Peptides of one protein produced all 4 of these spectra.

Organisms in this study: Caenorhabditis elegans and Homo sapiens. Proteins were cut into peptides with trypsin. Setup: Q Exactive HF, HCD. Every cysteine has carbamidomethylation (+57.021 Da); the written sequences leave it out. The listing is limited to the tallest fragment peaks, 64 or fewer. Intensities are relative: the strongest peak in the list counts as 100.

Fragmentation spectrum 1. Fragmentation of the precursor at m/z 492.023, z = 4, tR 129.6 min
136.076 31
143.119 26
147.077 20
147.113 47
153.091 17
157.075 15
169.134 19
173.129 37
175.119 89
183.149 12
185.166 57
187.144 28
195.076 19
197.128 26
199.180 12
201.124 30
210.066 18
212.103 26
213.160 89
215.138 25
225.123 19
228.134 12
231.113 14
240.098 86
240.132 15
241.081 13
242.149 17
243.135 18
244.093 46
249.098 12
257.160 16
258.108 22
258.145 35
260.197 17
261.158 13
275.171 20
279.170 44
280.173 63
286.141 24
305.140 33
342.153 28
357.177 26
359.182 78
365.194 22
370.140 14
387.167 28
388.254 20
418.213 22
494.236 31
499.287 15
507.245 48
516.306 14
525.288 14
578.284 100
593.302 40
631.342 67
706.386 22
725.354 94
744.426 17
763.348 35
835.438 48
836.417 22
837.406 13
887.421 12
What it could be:
1. VQHEVIELTATIDQLQK (0.99)
Explained peaks:
- 147.113: y1
- 228.134: b2
- 257.160: y2-18
- 258.145: y2-17
- 275.171: y2
- 357.177: int. IDQ
- 365.194: b3
- 388.254: y3
- 418.213: b7^2+
- 494.236: b4
- 499.287: y4-17
- 516.306: y4
- 525.288: b9^2+
- 593.302: b5
- 631.342: y5
- 706.386: b6
- 744.426: y6
- 835.438: b7

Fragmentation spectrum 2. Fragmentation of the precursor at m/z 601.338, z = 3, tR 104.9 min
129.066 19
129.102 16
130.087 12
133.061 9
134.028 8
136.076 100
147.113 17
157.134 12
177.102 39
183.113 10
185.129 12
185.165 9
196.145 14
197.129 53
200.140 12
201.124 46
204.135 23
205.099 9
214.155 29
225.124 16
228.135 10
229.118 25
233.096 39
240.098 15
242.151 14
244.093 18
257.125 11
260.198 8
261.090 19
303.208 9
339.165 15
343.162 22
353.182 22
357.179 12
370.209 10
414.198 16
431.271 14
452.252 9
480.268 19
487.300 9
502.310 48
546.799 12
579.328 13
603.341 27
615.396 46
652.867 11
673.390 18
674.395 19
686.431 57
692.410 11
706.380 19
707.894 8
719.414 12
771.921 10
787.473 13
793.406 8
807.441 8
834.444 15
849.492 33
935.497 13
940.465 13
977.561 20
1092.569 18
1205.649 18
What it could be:
1. QLQQVLDQYALAQRK (0.99)
Explained peaks:
- 129.102: y1-18
- 130.087: y1-17
- 136.076: Imm-Y
- 147.113: y1
- 157.134: int. AL-28
- 185.129: int. AL
- 200.140: int. QV-28
- 201.124: int. LD-28
- 214.155: a2
- 225.124: b2-17
- 228.135: int. QV
- 229.118: int. LD
- 242.151: b2
- 244.093: int. DQ
- 257.125: int. QQ
- 303.208: y2
- 353.182: b3-17
- 357.179: int. LDQ
- 370.209: b3
- 431.271: y3
- 502.310: y4
- 546.799: y9^2+
- 579.328: b5-18
- 603.341: y10^2+
- 615.396: y5
- 652.867: y11^2+
- 686.431: y6
- 692.410: b6-18
- 707.894: y12-18^2+
- 771.921: y13-18^2+
- 807.441: b7-18
- 849.492: y7
- 935.497: b8-18
- 977.561: y8
- 1092.569: y9
- 1205.649: y10

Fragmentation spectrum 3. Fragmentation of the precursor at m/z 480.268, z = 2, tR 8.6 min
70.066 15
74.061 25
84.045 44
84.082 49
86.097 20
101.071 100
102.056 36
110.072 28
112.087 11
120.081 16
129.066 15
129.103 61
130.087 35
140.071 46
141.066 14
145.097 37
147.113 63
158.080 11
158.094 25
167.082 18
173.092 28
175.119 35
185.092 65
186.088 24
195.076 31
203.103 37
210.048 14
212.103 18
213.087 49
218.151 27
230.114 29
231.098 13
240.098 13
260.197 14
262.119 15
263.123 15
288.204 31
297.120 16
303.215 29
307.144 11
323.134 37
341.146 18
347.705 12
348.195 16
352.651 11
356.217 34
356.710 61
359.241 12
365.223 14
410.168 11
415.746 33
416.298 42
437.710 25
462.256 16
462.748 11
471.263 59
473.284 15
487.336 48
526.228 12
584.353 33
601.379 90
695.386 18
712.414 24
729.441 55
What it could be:
1. ETQNALRK (0.99)
Explained peaks:
- 74.061: Imm-T
- 84.045: Imm-E-18
- 84.082: Imm-K-17
- 86.097: Imm-L/I
- 101.071: Imm-Q
- 102.056: a1
- 112.087: Imm-R-17
- 129.103: y1-18
- 130.087: y1-17
- 147.113: y1
- 158.094: int. NA-28
- 186.088: int. NA
- 203.103: a2
- 212.103: int. TQ-18
- 213.087: b2-18
- 230.114: int. TQ
- 231.098: b2
- 303.215: y2
- 341.146: b3-18
- 356.710: y6-17^2+
- 365.223: y6^2+
- 415.746: y7^2+
- 416.298: y3
- 471.263: parent-18^2+
- 487.336: y4
- 526.228: b5-18
- 584.353: y5-17
- 601.379: y5
- 712.414: y6-17
- 729.441: y6

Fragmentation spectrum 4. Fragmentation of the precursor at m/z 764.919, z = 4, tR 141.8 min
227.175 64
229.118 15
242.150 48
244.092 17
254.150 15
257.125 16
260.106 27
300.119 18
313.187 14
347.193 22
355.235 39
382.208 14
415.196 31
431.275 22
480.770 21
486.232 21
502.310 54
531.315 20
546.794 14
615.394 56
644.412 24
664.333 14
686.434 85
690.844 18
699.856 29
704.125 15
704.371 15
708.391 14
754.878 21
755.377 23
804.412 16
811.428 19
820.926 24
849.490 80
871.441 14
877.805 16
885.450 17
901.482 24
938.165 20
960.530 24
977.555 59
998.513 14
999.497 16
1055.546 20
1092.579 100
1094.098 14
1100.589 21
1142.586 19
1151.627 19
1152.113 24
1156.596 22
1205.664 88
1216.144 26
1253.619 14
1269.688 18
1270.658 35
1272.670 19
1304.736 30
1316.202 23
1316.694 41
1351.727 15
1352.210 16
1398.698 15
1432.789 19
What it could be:
1. ILQASLEDTQRQLQQVLDQYALAQRK (0.99)
Explained peaks:
- 227.175: b2
- 229.118: int. LD
- 242.150: int. LQ
- 244.092: int. DQ
- 257.125: int. QQ
- 313.187: int. LQA
- 355.235: b3
- 431.275: y3
- 480.770: y8-17^2+
- 502.310: y4
- 546.794: y9^2+
- 615.394: y5
- 686.434: y6
- 708.391: y12-17^2+
- 804.412: b14-17^2+
- 849.490: y7
- 877.805: y22^3+
- 960.530: y8-17
- 977.555: y8
- 1092.579: y9
- 1094.098: y18^2+
- 1151.627: y19^2+
- 1205.664: y10
- 1216.144: y20^2+
- 1272.670: y21^2+
- 1304.736: y11
- 1316.202: y22^2+
- 1316.694: y22^2+ isotope
- 1351.727: y23^2+
- 1432.789: y12

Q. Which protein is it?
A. Paramyosin (unc-15, P10567, Caenorhabditis elegans).

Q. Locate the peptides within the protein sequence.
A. VQHEVIELTATIDQLQK (151-167), ILQASLEDTQRQLQQVLDQYALAQRK (580-605), QLQQVLDQYALAQRK (591-605), ETQNALRK (763-770).

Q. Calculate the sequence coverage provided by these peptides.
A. Sequence coverage: 51/872 residues, 6%.